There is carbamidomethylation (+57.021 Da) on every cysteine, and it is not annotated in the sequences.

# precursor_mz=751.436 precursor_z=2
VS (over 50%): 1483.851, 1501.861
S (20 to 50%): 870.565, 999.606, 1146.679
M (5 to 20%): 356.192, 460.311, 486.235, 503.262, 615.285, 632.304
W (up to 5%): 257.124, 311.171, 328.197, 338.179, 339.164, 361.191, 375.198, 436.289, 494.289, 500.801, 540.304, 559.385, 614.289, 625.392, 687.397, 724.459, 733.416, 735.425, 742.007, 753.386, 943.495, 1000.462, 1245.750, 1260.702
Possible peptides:
- QAGVFEPTIVK[hydroxyisobutyryl]VK	strong, 90%
Modified residues: hydroxyisobutyrylation on K11; Matched intensity: 75%; Cleavages seen: 7 of 12; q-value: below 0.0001; Protein: T-complex protein 1 subunit alpha (Tcp1, P11983); Organism: Mus musculus; Neutral mass: 1500.857 Da; Order not shown by the fragments: A2-G3, P7-I9, K11-K13
Annotated peaks: 257.124 = b3, 328.197 = a4, 338.179 = b4-H2O, 339.164 = b4-NH3, 356.192 = b4, 460.311 = y3, 486.235 = b5-NH3, 503.262 = b5, 559.385 = y4, 614.289 = b6-H2O, 615.285 = b6-NH3, 625.392 = internal PTIVK[hydroxyisobutyryl], 632.304 = b6, 687.397 = y12++, 724.459 = internal PTIVK[hydroxyisobutyryl]V, 870.565 = y7, 943.495 = b9, 999.606 = y8, 1146.679 = y9, 1245.750 = y10, 1501.861 = parent

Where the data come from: The biological source of the sample is Mus musculus. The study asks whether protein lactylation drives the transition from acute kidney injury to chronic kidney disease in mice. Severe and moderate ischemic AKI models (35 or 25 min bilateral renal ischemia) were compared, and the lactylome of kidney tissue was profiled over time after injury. Experimental condition: material: kidney. The sample was digested using trypsin. Instrument: timsTOF Pro. Multiply charged fragments may be listed at their singly charged m/z, since the data were charge-deconvoluted.